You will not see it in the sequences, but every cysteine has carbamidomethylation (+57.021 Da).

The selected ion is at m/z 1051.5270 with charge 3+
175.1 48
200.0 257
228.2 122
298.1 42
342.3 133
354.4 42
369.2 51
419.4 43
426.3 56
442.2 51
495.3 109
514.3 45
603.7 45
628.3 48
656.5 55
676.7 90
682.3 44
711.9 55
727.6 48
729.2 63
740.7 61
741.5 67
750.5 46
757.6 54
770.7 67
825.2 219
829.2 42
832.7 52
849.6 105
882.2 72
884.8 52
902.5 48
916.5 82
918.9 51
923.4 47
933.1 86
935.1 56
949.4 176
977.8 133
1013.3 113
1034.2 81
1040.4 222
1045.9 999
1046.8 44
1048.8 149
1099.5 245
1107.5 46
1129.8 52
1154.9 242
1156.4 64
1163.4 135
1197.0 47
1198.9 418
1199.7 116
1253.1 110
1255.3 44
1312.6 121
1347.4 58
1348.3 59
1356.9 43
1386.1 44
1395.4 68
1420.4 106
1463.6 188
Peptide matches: {"QVSGSANLAQTAAGEADQTAHLVGELSQAATR": "90%"}
Modified residues: none
Chemical formula: C129H214N42O50
Calculated monoisotopic mass: 3151.5494 Da
Precursor error: +3.1 ppm
Cleavages seen: 11 of 31
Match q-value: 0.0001
Interpreted peaks:
y1	175.1
y18++	949.4
y19++	977.8
y20++	1013.3
y21++	1048.8
y22++	1099.5
y23++	1163.4
y24++	1198.9
y25++	1255.3
y26++	1312.6
y30++	1463.6
b2	228.2
b8	757.6
b3-NH3	298.1
b5-NH3	442.2
b11-NH3	1040.4
a2	200.0
precursor-H2O+++	1045.9

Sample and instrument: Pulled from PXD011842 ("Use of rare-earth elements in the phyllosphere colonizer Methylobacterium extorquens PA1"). This sample is of Methylorubrum extorquens PA1 origin. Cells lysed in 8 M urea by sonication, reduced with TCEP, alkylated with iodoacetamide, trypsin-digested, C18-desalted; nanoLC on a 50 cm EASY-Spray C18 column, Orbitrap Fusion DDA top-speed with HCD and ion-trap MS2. Experimental condition: strain: PA1; material: bacterial cells. Protein cleavage by trypsin. Setup: Orbitrap Fusion, HCD. Fragment tolerance: 0.5 m/z.